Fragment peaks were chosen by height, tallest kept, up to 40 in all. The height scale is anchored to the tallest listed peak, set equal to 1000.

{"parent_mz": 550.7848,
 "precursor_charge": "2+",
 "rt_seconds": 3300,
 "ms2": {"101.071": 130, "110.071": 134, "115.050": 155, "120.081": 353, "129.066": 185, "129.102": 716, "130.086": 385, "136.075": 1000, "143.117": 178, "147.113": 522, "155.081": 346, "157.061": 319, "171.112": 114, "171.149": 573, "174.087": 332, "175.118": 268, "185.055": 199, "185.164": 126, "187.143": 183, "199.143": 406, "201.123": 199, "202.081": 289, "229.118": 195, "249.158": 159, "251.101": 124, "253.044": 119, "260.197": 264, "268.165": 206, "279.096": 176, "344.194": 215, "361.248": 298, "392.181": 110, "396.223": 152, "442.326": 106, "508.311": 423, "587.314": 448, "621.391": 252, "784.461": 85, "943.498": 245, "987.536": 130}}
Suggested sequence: NSDYIFTIK [confident, 99%]
Molecular formula: C51H77N11O16 | Matched intensity: 51% | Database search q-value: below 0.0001
Peak assignments: {"120.081": "immonium F", "129.102": "y1-H2O+", "130.086": "y1-NH3+", "136.075": "immonium Y", "147.113": "y1+", "174.087": "a2+", "185.055": "b2-NH3+", "202.081": "b2+", "251.101": "internal DY-CO", "260.197": "y2+", "279.096": "internal DY", "361.248": "y3+", "392.181": "internal DYI", "508.311": "y4+", "621.391": "y5+", "784.461": "y6+"}

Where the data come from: Conditions of this sample: material: cell pellet. For digestion, trypsin was used. Note that the instrument was Q Exactive.